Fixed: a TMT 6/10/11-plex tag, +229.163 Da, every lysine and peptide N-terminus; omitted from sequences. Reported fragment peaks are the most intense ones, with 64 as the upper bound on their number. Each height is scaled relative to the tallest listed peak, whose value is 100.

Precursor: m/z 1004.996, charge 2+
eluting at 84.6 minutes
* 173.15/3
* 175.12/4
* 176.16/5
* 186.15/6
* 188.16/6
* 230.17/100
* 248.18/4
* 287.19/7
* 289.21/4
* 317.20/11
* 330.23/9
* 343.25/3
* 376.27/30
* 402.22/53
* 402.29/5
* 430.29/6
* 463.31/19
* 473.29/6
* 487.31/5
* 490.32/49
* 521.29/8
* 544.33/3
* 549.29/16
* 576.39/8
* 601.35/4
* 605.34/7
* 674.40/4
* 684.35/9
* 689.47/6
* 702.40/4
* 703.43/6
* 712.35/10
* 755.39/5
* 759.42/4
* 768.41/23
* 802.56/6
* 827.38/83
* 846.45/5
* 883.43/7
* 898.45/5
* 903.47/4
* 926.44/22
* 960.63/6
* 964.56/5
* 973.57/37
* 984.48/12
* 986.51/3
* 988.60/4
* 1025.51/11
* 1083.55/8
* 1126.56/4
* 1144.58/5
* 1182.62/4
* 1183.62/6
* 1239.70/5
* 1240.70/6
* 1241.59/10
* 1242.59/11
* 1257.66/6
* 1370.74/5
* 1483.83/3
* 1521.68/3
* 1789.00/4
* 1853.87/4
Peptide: GDFYDVVTDYDNK
Confidence in the match: almost certain
Lower-ranked matches: nothing close
Modified residues: only the fixed ones
Formula: C85[13C]8H135N17[15N]2O30
Monoisotopic mass: 2007.9831 Da
Explained intensity: 67%
Bonds covered: 12 of 12
Species: Drosophila melanogaster
Observed mass: 2007.977 Da
Stretches of unproven order: none
Peak labels:
y1: 376.27
y2: 490.32
y3: 605.34
y4: 768.41
y5: 883.43
y6: 984.48
y7: 1083.55
y8: 1182.62
b1: 287.19
b2: 402.22
b3: 549.29
b4: 712.35
b5: 827.38
b6: 926.44
b7: 1025.51
b8: 1126.56
b9: 1241.59
y2-NH3: 473.29
a3: 521.29
a4: 684.35
a6: 898.45
cleaved tag: 230.17
y8 M+1: 1183.62
b9 M+1: 1242.59

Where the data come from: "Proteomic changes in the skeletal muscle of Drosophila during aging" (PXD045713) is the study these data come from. The sample was obtained from Drosophila melanogaster. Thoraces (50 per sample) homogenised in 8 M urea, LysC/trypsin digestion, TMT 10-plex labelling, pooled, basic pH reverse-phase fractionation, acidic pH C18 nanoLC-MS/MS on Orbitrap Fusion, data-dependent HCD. Recorded for this sample: run type: fraction series; strain: w1118; material: thorax (skeletal muscle), male; mixed conditions: age 1 week and 8 weeks; fraction: 8. Proteolytic enzyme: trypsin. The peptide ions were fragmented by HCD; the mass spectrometer was Orbitrap Fusion.